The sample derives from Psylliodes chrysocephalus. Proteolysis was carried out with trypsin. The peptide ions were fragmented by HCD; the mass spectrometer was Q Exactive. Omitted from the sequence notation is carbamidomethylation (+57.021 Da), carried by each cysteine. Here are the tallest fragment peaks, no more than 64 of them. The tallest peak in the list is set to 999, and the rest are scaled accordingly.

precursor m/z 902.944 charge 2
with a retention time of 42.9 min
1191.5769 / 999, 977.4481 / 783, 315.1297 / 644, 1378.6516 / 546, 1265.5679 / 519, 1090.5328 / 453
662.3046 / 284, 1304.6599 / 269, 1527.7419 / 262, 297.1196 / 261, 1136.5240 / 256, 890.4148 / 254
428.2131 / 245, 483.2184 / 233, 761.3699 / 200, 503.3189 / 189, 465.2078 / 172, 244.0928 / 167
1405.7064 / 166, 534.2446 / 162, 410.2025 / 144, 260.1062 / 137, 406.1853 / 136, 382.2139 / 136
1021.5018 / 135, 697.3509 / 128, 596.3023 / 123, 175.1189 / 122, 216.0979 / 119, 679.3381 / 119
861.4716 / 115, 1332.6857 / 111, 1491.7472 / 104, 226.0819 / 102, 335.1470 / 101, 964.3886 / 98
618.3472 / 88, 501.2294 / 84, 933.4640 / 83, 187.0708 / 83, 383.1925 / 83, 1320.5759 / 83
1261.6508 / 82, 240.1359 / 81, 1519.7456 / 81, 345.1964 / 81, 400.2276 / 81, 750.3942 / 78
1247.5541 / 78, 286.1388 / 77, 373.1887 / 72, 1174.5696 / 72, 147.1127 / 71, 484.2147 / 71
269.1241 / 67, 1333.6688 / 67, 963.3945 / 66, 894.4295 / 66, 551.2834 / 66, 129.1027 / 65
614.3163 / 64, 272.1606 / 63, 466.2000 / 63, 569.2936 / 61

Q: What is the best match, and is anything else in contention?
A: {"EGVNTLTLSEVQQACR": "99%"}

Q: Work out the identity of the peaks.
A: y1 at 175.1189 | y2 at 335.1470 | y3 at 406.1853 | y4 at 534.2446 | y5 at 662.3046 | y6 at 761.3699 | y7 at 890.4148 | y8 at 977.4481 | y9 at 1090.5328 | y10 at 1191.5769 | y11 at 1304.6599 | y12 at 1405.7064 | y13 at 1519.7456 | b2 at 187.0708 | b3 at 286.1388 | b5 at 501.2294 | b6 at 614.3163 | b5-H2O at 483.2184 | b7-H2O at 697.3509 | p-NH3²⁺ at 894.4295 | NT internal at 216.0979

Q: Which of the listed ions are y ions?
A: y1, y2, y3, y4, y5, y6, y7, y8, y9, y10, y11, y12 and y13.